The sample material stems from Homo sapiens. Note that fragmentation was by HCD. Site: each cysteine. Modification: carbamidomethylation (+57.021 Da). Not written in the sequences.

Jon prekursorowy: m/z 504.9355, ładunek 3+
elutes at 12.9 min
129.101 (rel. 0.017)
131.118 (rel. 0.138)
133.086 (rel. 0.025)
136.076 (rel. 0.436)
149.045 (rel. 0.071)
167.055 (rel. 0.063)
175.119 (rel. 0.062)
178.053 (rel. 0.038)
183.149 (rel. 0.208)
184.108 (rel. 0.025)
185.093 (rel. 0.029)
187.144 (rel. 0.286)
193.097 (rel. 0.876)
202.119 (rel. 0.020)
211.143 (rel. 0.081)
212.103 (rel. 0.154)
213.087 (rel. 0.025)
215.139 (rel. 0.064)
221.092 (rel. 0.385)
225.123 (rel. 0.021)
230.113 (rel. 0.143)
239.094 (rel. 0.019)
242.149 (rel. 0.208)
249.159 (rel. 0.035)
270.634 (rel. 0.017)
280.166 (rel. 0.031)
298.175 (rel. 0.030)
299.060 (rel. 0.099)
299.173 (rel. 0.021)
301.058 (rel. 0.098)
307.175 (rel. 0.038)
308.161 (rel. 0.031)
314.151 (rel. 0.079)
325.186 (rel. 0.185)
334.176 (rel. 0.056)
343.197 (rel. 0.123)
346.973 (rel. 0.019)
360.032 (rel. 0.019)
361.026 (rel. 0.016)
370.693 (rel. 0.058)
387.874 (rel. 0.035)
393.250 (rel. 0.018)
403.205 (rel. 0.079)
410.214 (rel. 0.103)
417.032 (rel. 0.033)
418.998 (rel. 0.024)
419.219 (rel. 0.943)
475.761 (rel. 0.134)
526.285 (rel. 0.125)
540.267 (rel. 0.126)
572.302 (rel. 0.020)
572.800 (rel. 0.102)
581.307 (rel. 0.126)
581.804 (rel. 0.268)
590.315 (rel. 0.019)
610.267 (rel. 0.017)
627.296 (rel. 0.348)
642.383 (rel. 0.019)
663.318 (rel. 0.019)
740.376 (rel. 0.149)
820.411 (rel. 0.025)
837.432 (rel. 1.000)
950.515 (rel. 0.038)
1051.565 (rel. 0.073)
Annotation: imm(Y) (136.08); y1 (175.12); internal LP-CO (183.15); internal TL-CO (187.14); a2 (193.10); internal QT-CO (202.12); internal LP (211.14); internal QT-H2O (212.10); internal TL (215.14); b2 (221.09); internal QT (230.11); internal IQ (242.15); y4++ (270.63); internal PLS-H2O (280.17); internal PLS (298.18); y5++ (314.15); internal IQT-H2O (325.19); b3 (334.18); internal IQT (343.20); y6++ (370.69); y3 (403.21); y7-H2O++ (410.21); y7++ (419.22); y8++ (475.76); y9++ (526.29); y4 (540.27); y10-H2O++ (581.31); y10-NH3++ (581.80); y10++ (590.32); y5-NH3 (610.27); y5 (627.30); internal PLSHNN (663.32); y6 (740.38); y7-NH3 (820.41); y7 (837.43); y8 (950.52); y9 (1051.57)
Top candidate: GYIQTLPLSHNNR
Confidence: 99%
Other possibilities: nothing close
Modifications: none
Error: +0.1 ppm
Share of listed intensity explained: 87%
Cleavages seen: 10 of 12
Protein: Kallikrein-13 (KLK13, Q9UKR3)
Residues: 138-150
Taxon: Homo sapiens
Measured neutral mass: 1511.785 Da